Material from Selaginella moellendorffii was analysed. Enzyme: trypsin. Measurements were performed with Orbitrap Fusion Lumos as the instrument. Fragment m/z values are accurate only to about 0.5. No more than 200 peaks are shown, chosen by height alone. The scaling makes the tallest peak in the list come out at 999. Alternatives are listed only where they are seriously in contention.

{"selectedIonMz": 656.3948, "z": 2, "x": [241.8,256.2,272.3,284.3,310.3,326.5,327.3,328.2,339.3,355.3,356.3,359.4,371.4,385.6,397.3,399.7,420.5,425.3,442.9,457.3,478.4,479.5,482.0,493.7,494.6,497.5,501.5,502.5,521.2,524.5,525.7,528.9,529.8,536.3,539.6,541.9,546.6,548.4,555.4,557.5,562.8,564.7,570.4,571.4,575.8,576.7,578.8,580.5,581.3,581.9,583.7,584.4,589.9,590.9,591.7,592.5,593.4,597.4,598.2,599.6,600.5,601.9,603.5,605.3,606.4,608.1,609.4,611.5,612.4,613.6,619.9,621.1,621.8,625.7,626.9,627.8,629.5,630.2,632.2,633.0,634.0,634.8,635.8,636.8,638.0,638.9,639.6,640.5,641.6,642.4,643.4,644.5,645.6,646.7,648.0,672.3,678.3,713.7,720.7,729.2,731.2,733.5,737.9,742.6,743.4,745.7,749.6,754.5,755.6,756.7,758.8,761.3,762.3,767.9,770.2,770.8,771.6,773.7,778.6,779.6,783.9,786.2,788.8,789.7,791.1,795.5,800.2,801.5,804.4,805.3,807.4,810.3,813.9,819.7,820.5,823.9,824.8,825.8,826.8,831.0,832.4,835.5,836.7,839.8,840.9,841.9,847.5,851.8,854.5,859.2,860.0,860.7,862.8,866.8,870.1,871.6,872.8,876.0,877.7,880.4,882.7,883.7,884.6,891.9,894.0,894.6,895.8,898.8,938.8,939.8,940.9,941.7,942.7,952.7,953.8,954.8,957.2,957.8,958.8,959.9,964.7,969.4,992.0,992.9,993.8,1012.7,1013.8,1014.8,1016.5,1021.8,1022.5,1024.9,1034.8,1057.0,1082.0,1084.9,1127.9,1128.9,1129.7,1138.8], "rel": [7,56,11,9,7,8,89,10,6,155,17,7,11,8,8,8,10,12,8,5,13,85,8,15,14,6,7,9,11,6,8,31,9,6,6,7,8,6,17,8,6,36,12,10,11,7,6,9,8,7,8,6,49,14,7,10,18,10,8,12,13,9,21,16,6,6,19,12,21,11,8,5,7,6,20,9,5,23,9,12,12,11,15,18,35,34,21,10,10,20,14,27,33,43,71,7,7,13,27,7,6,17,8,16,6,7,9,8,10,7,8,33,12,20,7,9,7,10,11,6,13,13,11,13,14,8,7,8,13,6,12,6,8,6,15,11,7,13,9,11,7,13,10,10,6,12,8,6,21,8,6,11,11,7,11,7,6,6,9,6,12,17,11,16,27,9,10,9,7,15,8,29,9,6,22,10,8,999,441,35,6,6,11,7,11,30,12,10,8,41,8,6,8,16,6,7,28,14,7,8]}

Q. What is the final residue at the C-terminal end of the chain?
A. It is arginine (R).

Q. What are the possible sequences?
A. LAAVPAMTVVALR
Certainty: 99%

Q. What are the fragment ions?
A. 256.2: b3; 327.3: a4; 355.3: b4; 356.3: b4 iso1; 479.5: y9^2+; 528.9: y10^2+; 564.7: y11^2+; 953.8: b10; 954.8: b10 iso1; 957.8: y9; 958.8: y9 iso1; 1127.9: y11; 1128.9: y11 iso1

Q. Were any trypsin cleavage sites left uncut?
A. No missed sites.

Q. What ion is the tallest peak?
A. The peak at m/z 957.8 comes from y9, that is, the last 9 residues (PAMTVVALR), charge 1+.

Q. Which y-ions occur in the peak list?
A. y9, y10 and y11.